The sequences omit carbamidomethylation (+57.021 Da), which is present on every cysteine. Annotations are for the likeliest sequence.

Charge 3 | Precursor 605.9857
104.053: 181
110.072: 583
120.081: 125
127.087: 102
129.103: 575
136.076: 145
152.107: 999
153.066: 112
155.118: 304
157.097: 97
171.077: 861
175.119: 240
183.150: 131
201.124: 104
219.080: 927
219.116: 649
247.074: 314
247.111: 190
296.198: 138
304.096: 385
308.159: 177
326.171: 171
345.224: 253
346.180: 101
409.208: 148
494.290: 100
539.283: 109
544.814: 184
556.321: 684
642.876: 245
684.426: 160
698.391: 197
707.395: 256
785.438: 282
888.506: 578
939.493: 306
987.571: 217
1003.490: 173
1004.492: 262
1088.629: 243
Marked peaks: 104.053 imm. M, 120.081 imm. F, 129.103 internal-GV-CO, 157.097 internal-GV, 175.119 y1, 201.124 internal-TV, 219.080 a2, 247.074 b2, 304.096 b3, 308.159 internal-EK(+68.03)-H2O, 326.171 internal-EK(+68.03), 494.290 y10^2+, 544.814 y11^2+, 556.321 y6, 642.876 y12^2+, 698.391 y13-H2O^2+, 707.395 y13^2+, 785.438 y15^2+, 888.506 y9, 987.571 y10, 1088.629 y11
Leading candidate: DMGVEK(+68.03)TVGFKPAGGVR
Estimated probability: 99%
Modifications: crotonylation on K6
Precursor error: +0.2 ppm
Share of listed intensity explained: 52%
Taxon: Escherichia coli
Neutral mass: 1814.935 Da
Order not fixed by the main ion series: D1-M2, G9-K11, P12-V16

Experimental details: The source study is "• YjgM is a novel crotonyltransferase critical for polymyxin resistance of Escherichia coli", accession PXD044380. In terms of species, the sample is from Escherichia coli. Whole-cell protein digested with trypsin; crotonyl-lysine peptides enriched with anti-crotonyl resin; nanoLC on a 15 cm C18 column with a 40 min gradient; NSI Q Exactive Plus MS/MS. Sample details: material: whole-cell protein; genotype: wild type; extract: crotonyl-lysine peptide enrichment. Enzyme used for proteolysis: trypsin. The data were collected using HCD fragmentation.